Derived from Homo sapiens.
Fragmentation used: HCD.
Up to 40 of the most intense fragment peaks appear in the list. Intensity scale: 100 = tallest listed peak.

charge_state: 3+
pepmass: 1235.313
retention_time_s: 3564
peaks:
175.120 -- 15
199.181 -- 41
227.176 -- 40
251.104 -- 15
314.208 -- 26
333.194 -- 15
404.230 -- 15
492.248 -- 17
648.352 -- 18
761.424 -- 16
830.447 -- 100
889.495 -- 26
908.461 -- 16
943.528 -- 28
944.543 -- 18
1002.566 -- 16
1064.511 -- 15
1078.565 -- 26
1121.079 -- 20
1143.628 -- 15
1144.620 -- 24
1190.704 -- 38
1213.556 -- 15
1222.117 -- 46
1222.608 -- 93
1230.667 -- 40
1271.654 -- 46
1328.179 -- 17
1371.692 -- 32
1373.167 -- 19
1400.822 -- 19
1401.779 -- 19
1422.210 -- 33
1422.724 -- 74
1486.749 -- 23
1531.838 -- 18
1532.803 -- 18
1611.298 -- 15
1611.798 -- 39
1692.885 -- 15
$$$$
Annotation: {"333.194": "y2 +WK", "404.230": "y3 +A", "830.447": "y7", "943.528": "y8 +L", "1143.628": "y10 +SL", "1230.667": "y11 +S", "1531.838": "y14 +MGI", "1121.079": "y20++", "1222.117": "y22++ +SD", "1271.654": "y23++ +V", "1328.179": "y24++ +L", "1371.692": "y25++ +S", "1422.210": "y26++ +T", "1611.298": "y29++ +SYQ", "1144.620": "b10-NH3", "199.181": "int LL-CO", "227.176": "int LL", "251.104": "int SY", "314.208": "int LLS", "492.248": "int LSYQ", "1222.608": "y22++ 13C", "1422.724": "y26++ 13C", "1611.798": "y29++ 13C"}
Sequence: VRLLSYQTSLVSDGETWHVMGISSLLPSLEAWK isolated at M+1
Match confidence: 70%
Other possibilities: VRLLSYQ[Deamidated]TSLVSDGETWHVMGISSLLPSLEAWK (prob. 20%)
A deamidated peptide is hard to tell from a heavier isotope of the unmodified one.
Species: Homo sapiens